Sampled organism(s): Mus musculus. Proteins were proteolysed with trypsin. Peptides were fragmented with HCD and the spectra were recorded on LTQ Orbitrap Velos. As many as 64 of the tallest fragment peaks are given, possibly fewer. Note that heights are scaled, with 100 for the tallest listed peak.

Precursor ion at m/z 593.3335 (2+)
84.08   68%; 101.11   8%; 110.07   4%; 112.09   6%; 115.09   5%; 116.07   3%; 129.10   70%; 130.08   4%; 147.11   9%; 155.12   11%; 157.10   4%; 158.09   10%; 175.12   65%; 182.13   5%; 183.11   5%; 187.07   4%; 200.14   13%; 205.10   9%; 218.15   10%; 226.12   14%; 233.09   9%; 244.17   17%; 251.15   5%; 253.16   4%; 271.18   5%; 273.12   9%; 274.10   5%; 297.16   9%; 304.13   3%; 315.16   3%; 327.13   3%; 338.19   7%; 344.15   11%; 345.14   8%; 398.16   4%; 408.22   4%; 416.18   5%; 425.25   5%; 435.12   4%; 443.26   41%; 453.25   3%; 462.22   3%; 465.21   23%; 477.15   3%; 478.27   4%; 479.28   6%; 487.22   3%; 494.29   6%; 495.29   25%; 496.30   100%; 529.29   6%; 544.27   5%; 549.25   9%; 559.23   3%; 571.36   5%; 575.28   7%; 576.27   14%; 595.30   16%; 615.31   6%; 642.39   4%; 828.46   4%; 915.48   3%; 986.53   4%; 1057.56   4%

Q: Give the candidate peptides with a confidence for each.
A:
1. KAASGEAKPQAK (confidence 99%)

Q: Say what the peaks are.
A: 84.08 = imm. K-17 | 101.11 = a1 | 129.10 = y1-18 | 130.08 = y1-17 | 147.11 = y1 | 182.13 = b2-18 | 183.11 = b2-17 | 200.14 = b2 | 218.15 = y2 | 253.16 = b3-18 | 271.18 = b3 | 425.25 = y4-18 | 443.26 = y4 | 529.29 = y11^2 | 544.27 = b6 | 571.36 = y5 | 615.31 = b7 | 642.39 = y6 | 828.46 = y8 | 915.48 = y9 | 986.53 = y10 | 1057.56 = y11

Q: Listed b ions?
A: b2, b3, b6 and b7.